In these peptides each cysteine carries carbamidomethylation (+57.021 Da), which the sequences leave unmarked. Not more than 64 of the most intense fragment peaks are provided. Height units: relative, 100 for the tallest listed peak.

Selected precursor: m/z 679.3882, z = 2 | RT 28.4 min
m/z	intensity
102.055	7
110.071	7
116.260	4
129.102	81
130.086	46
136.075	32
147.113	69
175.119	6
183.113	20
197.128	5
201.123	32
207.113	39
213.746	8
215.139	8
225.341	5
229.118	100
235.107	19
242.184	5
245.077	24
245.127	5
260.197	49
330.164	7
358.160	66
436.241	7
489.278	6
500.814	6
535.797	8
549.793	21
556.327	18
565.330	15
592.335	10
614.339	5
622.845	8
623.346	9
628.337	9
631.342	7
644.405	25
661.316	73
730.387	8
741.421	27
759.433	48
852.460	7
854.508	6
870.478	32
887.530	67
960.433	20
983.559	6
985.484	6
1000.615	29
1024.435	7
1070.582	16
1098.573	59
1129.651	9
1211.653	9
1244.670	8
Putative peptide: LDELKDRVQ[+0.9840]IK [98%]
Formula: C59H104N16O20; Monoisotopic mass: 1356.7613 Da; Mass error: +0.4 ppm; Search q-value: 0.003
Identified fragments:
102.055	7	Imm-E
110.071	7	?
116.260	4	?
129.102	81	y1-H2O
130.086	46	y1-NH3
136.075	32	?
147.113	69	y1
175.119	6	?
183.113	20	?
197.128	5	?
201.123	32	a2
207.113	39	?
213.746	8	?
215.139	8	?
225.341	5	?
229.118	100	b2
235.107	19	?
242.184	5	y2-H2O
245.077	24	int(DE)
245.127	5	?
260.197	49	y2
330.164	7	a3
358.160	66	b3
436.241	7	?
489.278	6	?
500.814	6	y8^2+
535.797	8	?
549.793	21	b9^2+
556.327	18	y9-H2O^2+
565.330	15	y9^2+
592.335	10	?
614.339	5	y10-NH3^2+
622.845	8	y10^2+
623.346	9	y10^2+ isotope
628.337	9	?
631.342	7	?
644.405	25	y5
661.316	73	?
730.387	8	?
741.421	27	y6-H2O
759.433	48	y6
852.460	7	b7-H2O
854.508	6	?
870.478	32	b7
887.530	67	y7
960.433	20	?
983.559	6	?
985.484	6	?
1000.615	29	y8
1024.435	7	?
1070.582	16	a9
1098.573	59	b9
1129.651	9	y9
1211.653	9	b10
1244.670	8	y10

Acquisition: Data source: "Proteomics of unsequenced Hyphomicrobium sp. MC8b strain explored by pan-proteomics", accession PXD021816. The specimen is from Hyphomicrobium sp. MC8b. Experimental condition: strain: MC8b; material: cells; medium: mineral minimal medium; time: exponential phase; genome: PRJEB40967. Digestion: trypsin. Instrument | Q Exactive HF.